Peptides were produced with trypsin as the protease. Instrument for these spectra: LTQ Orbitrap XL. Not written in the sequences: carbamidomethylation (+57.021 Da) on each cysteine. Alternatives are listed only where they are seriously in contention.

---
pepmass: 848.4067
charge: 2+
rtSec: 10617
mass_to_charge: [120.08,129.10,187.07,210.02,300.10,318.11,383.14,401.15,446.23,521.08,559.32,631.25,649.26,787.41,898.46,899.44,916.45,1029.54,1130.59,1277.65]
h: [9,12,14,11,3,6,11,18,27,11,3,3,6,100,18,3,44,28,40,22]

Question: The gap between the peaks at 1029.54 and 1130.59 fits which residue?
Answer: The residue mass of threonine (T) is 101.05, which matches the gap of 101.05.

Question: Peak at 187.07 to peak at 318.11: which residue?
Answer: The separation is 131.04, consistent with methionine (M) at residue mass 131.04.

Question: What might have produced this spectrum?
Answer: EGMTFTIEPMINQGK
Confidence: firm
Also possible: n/a

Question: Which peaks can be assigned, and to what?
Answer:
- y7, 787.41
- y8, 916.45
- y10, 1130.59
- y9, 1029.54
- y4, 446.23
- y11, 1277.65
- b4-H2O, 401.15
- b2, 187.07
- y1-H2O, 129.10
- immonium F, 120.08
- b3, 318.11
- b6-H2O, 649.26
- y5, 559.32
- b3-H2O, 300.10